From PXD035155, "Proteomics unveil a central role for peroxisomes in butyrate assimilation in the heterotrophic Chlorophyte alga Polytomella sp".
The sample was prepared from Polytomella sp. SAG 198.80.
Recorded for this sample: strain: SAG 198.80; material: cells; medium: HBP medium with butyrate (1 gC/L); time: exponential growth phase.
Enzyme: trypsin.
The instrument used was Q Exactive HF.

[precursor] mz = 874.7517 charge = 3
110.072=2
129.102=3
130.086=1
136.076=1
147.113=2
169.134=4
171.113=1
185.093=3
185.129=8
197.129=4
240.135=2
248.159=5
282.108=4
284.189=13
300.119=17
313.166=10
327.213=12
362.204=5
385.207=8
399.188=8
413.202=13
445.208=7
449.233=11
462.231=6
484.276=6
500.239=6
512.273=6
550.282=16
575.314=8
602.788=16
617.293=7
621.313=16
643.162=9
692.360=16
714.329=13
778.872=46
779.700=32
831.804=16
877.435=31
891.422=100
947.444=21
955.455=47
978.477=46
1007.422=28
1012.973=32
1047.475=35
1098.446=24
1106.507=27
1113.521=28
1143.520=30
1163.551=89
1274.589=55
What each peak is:
imm. H 110.072
y1-H2O 129.102
y1-NH3 130.086
y1 147.113
a2 169.134
internal-PS 185.093
b2 197.129
y2 248.159
internal-PSD-H2O 282.108
internal-PSD 300.119
y3 362.204
b4 399.188
internal-PSDL 413.202
y4 449.233
a5 484.276
b5 512.273
y5 550.282
y6 621.313
y7 692.360
y17(2+) 778.872
y10 877.435
y19(2+) 891.422
y21(2+) 955.455
y11 978.477
y23-NH3(2+) 1047.475
y14 1163.551
y15-NH3 1274.589
Likeliest peptide: VPSDLSNGAPQHQQGGATGGAAATSNTK
Match confidence: 0.99
Lower-ranked matches: nothing close
Mods: none | Calculated mass: 2621.2430 Da | Mass error: -3.7 ppm | Intensity explained: 62% | Cleavages seen: 16 of 27 | From protein: methylmalonate-semialdehyde dehydrogenase (CoA acylating) (PPAR00522_LOCUS416, A0A7S0UIT6) | Protein positions: 530-557